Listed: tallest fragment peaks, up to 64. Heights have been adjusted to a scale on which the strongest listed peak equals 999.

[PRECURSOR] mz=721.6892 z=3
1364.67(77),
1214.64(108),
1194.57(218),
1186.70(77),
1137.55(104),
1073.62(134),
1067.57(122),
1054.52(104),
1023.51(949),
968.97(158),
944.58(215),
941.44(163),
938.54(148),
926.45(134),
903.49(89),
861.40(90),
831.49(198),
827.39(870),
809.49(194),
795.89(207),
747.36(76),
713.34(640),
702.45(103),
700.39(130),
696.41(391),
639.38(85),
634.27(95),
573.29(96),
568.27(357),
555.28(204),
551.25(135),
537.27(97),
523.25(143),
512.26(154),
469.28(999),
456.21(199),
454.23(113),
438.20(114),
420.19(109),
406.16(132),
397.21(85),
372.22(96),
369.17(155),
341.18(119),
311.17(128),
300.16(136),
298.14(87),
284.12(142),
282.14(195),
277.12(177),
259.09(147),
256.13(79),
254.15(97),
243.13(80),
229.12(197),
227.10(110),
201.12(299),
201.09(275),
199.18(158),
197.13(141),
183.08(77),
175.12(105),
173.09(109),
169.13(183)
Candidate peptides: {"EAVSSVPEGLGNPVNPFMYR": "99%"}
Formula: C96H147N25O30S
Source protein: DUF505 domain-containing protein (aq_752, O66955)
Measured neutral mass: 2162.046 Da
Peak labels:
175.12	y1
713.34	y5
827.39	y6
926.45	y7
1023.51	y8
512.26	y8^2
1137.55	y9
1194.57	y10
1364.67	y12
747.36	y13^2
795.89	y14^2
201.09	b2
300.16	b3
573.29	b6
183.08	b2-H2O
282.14	b3-H2O
369.17	b4-H2O
456.21	b5-H2O
555.28	b6-H2O
173.09	a2
169.13	internal VP-CO
197.13	internal VP
227.10	internal PE
284.12	internal PEG
311.17	internal NPV
454.23	internal PEGLG
568.27	internal PEGLGN
Further peaks fit a co-eluting peptide: DIFEELGGLPPQK, charge 2, m/z 721.88; its peaks: b2 229.12, y3 372.22, y4 469.28, b5 634.27, y6 639.38, y7 696.41, y8 809.49, b8 861.40, y10 1067.57, y11 1214.64

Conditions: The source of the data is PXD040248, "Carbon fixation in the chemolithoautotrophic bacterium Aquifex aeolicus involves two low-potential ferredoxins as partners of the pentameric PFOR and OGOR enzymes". Organism: Aquifex aeolicus. Sample conditions: strain: VF5; material: cells; medium: SME mineral medium with thiosulfate under H2/CO2; time: late exponential phase; extract: total protein extract (5% SDS), S-Trap digestion. Cleavage enzyme: trypsin. Acquisition details: instrument Q Exactive, fragmentation HCD.